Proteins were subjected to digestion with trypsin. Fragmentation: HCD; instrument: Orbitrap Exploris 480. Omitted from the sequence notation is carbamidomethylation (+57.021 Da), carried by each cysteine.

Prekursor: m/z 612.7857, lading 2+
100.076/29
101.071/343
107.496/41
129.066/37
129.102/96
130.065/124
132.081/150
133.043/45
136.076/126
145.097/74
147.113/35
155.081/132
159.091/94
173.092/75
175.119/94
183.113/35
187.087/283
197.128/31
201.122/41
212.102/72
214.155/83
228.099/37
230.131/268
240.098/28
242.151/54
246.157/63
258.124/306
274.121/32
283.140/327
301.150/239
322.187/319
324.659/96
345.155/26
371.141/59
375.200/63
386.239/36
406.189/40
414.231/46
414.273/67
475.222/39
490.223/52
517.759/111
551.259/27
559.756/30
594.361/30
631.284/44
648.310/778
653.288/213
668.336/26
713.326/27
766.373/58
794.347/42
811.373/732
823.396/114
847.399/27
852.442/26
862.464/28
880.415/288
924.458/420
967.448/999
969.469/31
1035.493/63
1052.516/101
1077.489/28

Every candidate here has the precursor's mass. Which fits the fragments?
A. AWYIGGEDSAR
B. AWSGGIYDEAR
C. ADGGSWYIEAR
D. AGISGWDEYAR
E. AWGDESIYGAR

Candidate B. How many b and y ions match? 5 for A, 11 for B, 4 for C, 5 for D and 4 for E.

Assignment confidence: very high
Assignments: 175.119 = y1, 246.157 = y2, 375.200 = y3, 490.223 = y4, 653.288 = y5, 766.373 = y6, 823.396 = y7, 880.415 = y8, 967.448 = y9, 258.124 = b2, 345.155 = b3, 475.222 = y9-H2O 2+, 230.131 = a2, 136.076 = immonium Y, 159.091 = immonium W
Probable second peptide in the scan: ATQIYPNDFR (2+), giving 173.092 = b2, 301.150 = b3, 322.187 = y2, 551.259 = y4, 648.310 = y5, 811.373 = y6, 924.458 = y7, 1052.516 = y8